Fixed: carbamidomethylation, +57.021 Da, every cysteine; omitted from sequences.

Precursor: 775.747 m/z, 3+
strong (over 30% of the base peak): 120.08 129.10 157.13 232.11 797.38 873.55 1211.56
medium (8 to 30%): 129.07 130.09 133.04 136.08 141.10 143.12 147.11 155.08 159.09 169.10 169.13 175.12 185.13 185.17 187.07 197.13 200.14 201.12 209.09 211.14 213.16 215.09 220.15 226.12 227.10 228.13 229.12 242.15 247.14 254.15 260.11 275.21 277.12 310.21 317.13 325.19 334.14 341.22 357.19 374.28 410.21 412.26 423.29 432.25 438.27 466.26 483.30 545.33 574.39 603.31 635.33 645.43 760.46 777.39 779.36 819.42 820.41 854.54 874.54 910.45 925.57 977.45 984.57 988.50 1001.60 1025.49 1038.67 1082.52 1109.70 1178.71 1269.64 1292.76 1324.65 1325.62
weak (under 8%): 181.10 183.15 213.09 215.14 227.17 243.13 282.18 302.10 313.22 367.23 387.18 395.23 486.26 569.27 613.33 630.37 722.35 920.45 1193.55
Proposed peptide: EARPDLDIDGELQLDASLVKK
Reliability: 0.99
Close rivals: nothing close
PTMs: none
Explained intensity: 27%
Bond coverage: 15 of 20
Neutral mass: 2324.219 Da
Residues the ladder does not order: E1-R3, P4-D5, L6-D7, S17-L18
Assignments: 129.10 -> y1-18, 130.09 -> y1-17, 147.11 -> y1, 275.21 -> y2, 302.10 -> internal-DGE, 357.19 -> b3, 374.28 -> y3, 569.27 -> b5, 574.39 -> y5, 645.43 -> y6, 760.46 -> y7, 779.36 -> b7-18, 797.38 -> b7, 873.55 -> y8, 910.45 -> b8, 984.57 -> y9-17, 1001.60 -> y9, 1025.49 -> b9, 1082.52 -> b10, 1193.55 -> b11-18, 1211.56 -> b11, 1324.65 -> b12

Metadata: Proteins were digested with trypsin. Spectra were recorded on Q Exactive using HCD fragmentation.